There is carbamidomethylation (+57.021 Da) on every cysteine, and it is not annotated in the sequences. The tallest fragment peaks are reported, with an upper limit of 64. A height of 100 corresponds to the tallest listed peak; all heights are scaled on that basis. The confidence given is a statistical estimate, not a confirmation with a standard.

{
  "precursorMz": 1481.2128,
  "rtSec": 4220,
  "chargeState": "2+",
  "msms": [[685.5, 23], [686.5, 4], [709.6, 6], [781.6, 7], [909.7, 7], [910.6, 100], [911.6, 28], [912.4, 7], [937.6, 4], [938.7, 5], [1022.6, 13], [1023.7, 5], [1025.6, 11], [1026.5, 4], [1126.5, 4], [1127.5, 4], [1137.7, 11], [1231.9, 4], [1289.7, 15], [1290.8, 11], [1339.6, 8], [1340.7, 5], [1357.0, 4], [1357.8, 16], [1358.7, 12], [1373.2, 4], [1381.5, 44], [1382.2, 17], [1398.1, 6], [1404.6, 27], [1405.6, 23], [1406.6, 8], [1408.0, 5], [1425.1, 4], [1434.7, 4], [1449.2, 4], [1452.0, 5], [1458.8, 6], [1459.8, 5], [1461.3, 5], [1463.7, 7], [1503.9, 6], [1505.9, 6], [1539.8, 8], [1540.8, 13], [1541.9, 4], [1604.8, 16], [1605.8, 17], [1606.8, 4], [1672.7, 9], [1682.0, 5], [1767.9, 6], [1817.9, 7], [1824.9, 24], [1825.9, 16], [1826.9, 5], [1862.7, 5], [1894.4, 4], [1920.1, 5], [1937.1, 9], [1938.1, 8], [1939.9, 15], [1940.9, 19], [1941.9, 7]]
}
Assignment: AEPQELLQLDGYTVDYTDPQPGLEGGR
ID confidence: almost certain
Close rivals: none
Mods: none; Molecular formula: C129H197N33O47; Monoisotopic mass: 2960.4040 Da; Precursor error: +2.4 ppm; Share of listed intensity explained: 78%; Source protein: Calcium-dependent secretion activator 1 (Cadps, Q80TJ1); Protein positions: 562-588; Organism: Mus musculus; Observed mass: 2960.411 Da; Order not shown by the fragments: A1-E2, P3-L7, P19-Q20, P21-R27
Assigned peaks: 910.6 [y9]; 1381.5 [y25^2]; 911.6 [y9+i]; 1404.6 [y13]; 1824.9 [y17]; 685.5 [y7]; 1405.6 [y13+i]; 1940.9 [y18+i]; 1605.8 [y15+i]; 1825.9 [y17+i]; 1604.8 [y15]; 1357.8 [b12]; 1289.7 [y12]; 1939.9 [y18]; 1540.8 [b14-17]; 1022.6 [b9]; 1358.7 [b12+i]; 1137.7 [b10]; 1025.6 [y10]; 1290.8 [y12+i]; 1937.1 [b17]; 1938.1 [b17+i]; 1339.6 [b12-18]; 1539.8 [b14-18]; 909.7 [b8]; 1817.9 [b16-18]; 781.6 [b7]; 1503.9 [y14]; 1767.9 [y16]; 1458.8 [b13]; 1023.7 [b9+i]; 1459.8 [b13+i]; 1920.1 [b17-17]; 686.5 [y7+i]; 1541.9 [b14-17+i]; 1026.5 [y10+i]; 1126.5 [y11]

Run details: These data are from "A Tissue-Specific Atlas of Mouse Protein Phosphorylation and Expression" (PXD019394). The biological material was derived from Mus musculus. Sample details: run type: fraction series; material: brain; extract: whole proteome, in-gel tryptic digest; fraction: 3. Peptides were generated by digestion with trypsin. Acquired on LTQ Orbitrap with CID. The fragment scans are low resolution (about ±0.5 m/z).